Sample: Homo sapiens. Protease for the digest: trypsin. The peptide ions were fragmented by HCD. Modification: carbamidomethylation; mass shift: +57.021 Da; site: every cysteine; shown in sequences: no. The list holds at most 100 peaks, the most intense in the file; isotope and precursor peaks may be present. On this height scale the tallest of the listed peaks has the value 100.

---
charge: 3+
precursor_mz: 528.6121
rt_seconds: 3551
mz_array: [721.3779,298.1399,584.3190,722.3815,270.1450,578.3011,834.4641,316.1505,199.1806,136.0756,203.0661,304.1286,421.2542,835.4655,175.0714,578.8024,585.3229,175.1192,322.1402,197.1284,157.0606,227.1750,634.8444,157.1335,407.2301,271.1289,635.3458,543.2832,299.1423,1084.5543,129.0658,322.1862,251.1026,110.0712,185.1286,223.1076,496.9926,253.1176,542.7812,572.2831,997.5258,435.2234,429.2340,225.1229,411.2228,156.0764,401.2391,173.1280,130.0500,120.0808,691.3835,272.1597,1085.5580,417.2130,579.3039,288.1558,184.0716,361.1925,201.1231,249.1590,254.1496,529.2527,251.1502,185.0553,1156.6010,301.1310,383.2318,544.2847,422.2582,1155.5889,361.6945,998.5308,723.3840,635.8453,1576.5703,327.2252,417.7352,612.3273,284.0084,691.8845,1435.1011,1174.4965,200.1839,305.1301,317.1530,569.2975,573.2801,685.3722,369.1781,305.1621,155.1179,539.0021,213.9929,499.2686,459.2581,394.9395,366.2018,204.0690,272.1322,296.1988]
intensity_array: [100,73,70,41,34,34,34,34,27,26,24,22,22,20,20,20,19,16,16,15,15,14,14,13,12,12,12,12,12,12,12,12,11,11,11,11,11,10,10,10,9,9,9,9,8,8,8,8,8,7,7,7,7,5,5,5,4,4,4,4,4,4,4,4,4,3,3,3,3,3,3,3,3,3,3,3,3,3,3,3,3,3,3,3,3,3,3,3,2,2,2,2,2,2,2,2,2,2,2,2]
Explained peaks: {"110.0712": "imm(H)", "120.0808": "imm(F)", "136.0756": "imm(Y)", "157.1335": "internal-LA-28", "173.1280": "internal-SL-28", "175.0714": "a2", "175.1192": "y1", "185.0553": "b2-18", "185.1286": "internal-LA", "199.1806": "internal-LL-28", "200.1839": "internal-LL-28 M+1", "201.1231": "internal-SL", "203.0661": "b2", "204.0690": "b2 M+1", "223.1076": "internal-SY-28", "227.1750": "internal-LL", "251.1026": "internal-SY", "251.1502": "internal-IH", "254.1496": "internal-LAS-18", "272.1597": "internal-LAS", "288.1558": "a3", "298.1399": "b3-18", "299.1423": "b3-18 M+1", "301.1310": "internal-HY", "304.1286": "internal-ASY-18", "305.1301": "internal-ASY-18 M+1", "305.1621": "y2-17", "316.1505": "b3", "317.1530": "b3 M+1", "322.1402": "internal-ASY", "322.1862": "y2", "361.1925": "y5^2+", "361.6945": "y5^2+ M+1", "401.2391": "a4", "411.2228": "b4-18", "417.7352": "y6^2+", "421.2542": "y3", "422.2582": "y3 M+1", "429.2340": "b4", "435.2234": "internal-LASY", "499.2686": "y7^2+", "542.7812": "y8^2+", "543.2832": "y8^2+ M+1", "569.2975": "b6-18", "578.3011": "y9^2+", "578.8024": "y9^2+ M+1", "579.3039": "y9^2+ M+2", "584.3190": "y4", "585.3229": "y4 M+1", "634.8444": "y10^2+", "635.3458": "y10^2+ M+1", "635.8453": "y10^2+ M+2", "691.3835": "y11^2+", "691.8845": "y11^2+ M+1", "721.3779": "y5", "722.3815": "y5 M+1", "723.3840": "y5 M+2", "834.4641": "y6", "835.4655": "y6 M+1", "997.5258": "y7", "998.5308": "y7 M+1", "1084.5543": "y8", "1085.5580": "y8 M+1", "1155.5889": "y9", "1156.6010": "y9 M+1"}
Possible peptides: {"N[Deamidated]SLLASYIHYVFR": "99%"}
Monoisotopic mass: 1582.8144 Da
Precursor error: +0.1 ppm
Explained intensity: 81%
Source protein: Dedicator of cytokinesis protein 7 (DOCK7, Q96N67)
Location: 842-854
Protein's organism: Homo sapiens
Order not fixed by the main ion series: N1-S2